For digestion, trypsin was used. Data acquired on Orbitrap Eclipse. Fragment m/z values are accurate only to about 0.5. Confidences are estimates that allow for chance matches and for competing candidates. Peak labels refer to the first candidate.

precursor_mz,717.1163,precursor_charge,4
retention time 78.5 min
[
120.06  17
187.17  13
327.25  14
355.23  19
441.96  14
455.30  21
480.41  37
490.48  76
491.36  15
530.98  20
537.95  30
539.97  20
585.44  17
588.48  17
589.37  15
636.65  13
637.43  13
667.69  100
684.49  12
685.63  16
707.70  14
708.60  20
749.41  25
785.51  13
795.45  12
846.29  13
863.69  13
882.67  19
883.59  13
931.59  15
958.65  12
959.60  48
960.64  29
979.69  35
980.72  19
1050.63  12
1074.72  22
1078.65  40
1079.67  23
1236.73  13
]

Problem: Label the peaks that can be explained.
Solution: 120.06: F immonium, 441.96: y8++, 490.48: y9++, 539.97: b9++, 585.44: y5+, 588.48: b10++, 667.69: y12++, 684.49: y6+, 685.63: b12++, 785.51: y7+, 846.29: y15++, 882.67: y8+, 883.59: y8+ M+1, 931.59: b8+, 979.69: y9+, 980.72: y9+ M+1, 1050.63: a9+, 1078.65: b9+, 1079.67: b9+ M+1, 1236.73: y11+

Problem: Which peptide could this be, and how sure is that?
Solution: QAERPGEYFPPPYPPC(+57.02)PPTVVTPLR, 99%